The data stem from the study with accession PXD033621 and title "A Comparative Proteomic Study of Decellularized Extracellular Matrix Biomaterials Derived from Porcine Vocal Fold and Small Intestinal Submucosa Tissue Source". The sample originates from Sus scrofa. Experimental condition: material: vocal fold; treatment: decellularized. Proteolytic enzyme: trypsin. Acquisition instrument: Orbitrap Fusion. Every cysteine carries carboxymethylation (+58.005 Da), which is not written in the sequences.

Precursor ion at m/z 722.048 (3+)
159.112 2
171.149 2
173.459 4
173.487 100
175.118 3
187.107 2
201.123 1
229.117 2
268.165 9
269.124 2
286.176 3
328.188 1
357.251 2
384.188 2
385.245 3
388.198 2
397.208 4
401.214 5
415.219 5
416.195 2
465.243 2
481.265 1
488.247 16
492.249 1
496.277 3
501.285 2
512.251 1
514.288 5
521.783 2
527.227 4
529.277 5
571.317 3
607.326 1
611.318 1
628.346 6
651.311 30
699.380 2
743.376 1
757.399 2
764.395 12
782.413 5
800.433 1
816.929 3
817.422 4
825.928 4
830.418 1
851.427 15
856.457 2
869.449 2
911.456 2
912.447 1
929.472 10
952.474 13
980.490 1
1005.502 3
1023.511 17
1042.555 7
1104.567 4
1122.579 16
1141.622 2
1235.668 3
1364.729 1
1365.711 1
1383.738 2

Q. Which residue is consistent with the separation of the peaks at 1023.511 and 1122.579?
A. Peak-to-peak difference 99.068; matches valine (V), residue mass 99.068.

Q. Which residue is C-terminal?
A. R, arginine.

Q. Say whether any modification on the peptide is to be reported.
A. No, none to report.

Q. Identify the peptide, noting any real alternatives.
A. VSVVEPGNFIVATSLYSPER 99%

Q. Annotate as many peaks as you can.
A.
651.311  y5
1023.511  y9
1122.579  y10
488.247  y4
851.427  y7
952.474  y8
764.395  y6
929.472  b9
268.165  b3-H2O
1042.555  b10
628.346  internal PGNFIV
401.214  y3
514.288  b5
415.219  internal SVVE
529.277  internal PGNFI
1104.567  y10-H2O
817.422  y15-NH3 2+
825.928  y15 2+
1005.502  y9-H2O
286.176  b3
385.245  b4
1235.668  y11
496.277  b5-H2O
816.929  y15-H2O 2+
175.118  y1
416.195  internal PGNF
1141.622  b11
911.456  b9-H2O
269.124  internal PGN
229.117  internal VE
187.107  b2
384.188  y3-NH3
159.112  a2
357.251  a4
912.447  b9-NH3
201.123  internal SL
1365.711  y12-NH3
1364.729  y12-H2O
328.188  internal VVE

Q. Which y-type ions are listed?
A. y1, y3, y4, y5, y6, y7, y8, y9, y10, y11 and y15.

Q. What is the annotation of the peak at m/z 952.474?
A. The annotation at m/z 952.474 is y8, which stands for the last 8 residues (TSLYSPER), charge 1+.